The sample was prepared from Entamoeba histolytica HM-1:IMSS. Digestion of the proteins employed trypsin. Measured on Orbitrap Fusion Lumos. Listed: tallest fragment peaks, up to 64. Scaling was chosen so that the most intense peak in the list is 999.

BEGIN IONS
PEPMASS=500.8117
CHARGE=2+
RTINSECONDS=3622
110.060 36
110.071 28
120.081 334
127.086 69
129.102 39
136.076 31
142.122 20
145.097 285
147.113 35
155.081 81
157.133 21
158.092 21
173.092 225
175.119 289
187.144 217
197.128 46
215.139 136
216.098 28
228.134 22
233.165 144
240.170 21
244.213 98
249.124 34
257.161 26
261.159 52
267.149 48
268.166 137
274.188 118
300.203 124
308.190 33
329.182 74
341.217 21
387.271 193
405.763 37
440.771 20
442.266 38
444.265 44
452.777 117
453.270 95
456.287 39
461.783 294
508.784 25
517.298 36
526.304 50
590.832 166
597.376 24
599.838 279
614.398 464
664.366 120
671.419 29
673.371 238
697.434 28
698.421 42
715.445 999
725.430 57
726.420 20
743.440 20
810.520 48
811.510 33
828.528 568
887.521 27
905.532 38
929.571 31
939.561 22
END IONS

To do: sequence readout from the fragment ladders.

The precursor at m/z 500.8117 with charge 2+ has a neutral mass of 999.609 Da.

Series: y; read from: C-terminus; start: water plus a proton (19.018):
y1 175.119: +156.101 = R
y2 274.188: +99.069 = V
y3 387.271: +113.083 = L/I
y5 614.398: +227.127 = a mass that would fit A + R, or L/I + N, or Q + V
y6 715.445: +101.047 = T
y7 828.528: +113.083 = L/I
y8 929.571: +101.043 = T
MH+ exceeds the last y ion by 71.05, corresponding to A

From these steps alone: ATLT[227.127 Da]LVR. Leu and Ile weigh the same, so both are written L.

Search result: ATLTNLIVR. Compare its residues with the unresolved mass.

227.127 = NL (calculated 227.127)
Total: 999.608 Da calculated, 999.609 Da from the precursor.

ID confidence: 0.99
Ions assigned: 175.119 (y1 +R) | 274.188 (y2 +V) | 387.271 (y3 +I) | 614.398 (y5 +NL) | 715.445 (y6 +T) | 828.528 (y7 +L) | 929.571 (y8 +T) | 173.092 (b2 +AT) | 158.092 (y1-NH3) | 257.161 (y2-NH3) | 597.376 (y5-NH3) | 697.434 (y6-H2O) | 698.421 (y6-NH3) | 810.520 (y7-H2O) | 811.510 (y7-NH3) | 405.763 (y7-H2O(2+)) | 456.287 (y8-H2O(2+)) | 155.081 (b2-H2O) | 268.166 (b3-H2O) | 145.097 (a2) | 187.144 (TL-CO internal) | 197.128 (TL-H2O internal) | 215.139 (TL internal) | 216.098 (TN internal) | 228.134 (NL internal) | 329.182 (LTN internal) | 341.217 (NLI internal) | 442.266 (LTNL internal)